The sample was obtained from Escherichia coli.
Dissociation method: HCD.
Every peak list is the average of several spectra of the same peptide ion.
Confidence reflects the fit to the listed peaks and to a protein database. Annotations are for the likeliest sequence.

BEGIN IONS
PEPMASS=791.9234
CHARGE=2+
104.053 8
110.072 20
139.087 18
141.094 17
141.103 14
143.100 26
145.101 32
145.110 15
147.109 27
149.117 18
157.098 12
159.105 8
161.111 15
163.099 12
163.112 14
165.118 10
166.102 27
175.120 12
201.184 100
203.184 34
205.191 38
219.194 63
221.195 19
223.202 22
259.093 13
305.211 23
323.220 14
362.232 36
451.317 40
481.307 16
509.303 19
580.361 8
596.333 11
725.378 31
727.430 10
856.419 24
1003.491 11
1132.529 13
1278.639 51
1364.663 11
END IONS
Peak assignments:
104.053	imm M
305.211	whole tag
362.232	b1
451.317	y1
481.307	a2
509.303	b2
580.361	y2
596.333	b3
725.378	b4
727.430	y3
856.419	b5
1003.491	b6
1132.529	b7
Possible peptides:
1) (itraq8)-GFSEMFEK(itraq8), probability 0.99
Molecular formula: C58[13C]14H111N15[15N]2O20S
Monoisotopic mass: 1581.8322 Da
From protein: Nucleoside permease NupC (nupC, P0AFF2)
Location: 59-66
Taxon: Escherichia coli
Stretches of unproven order: none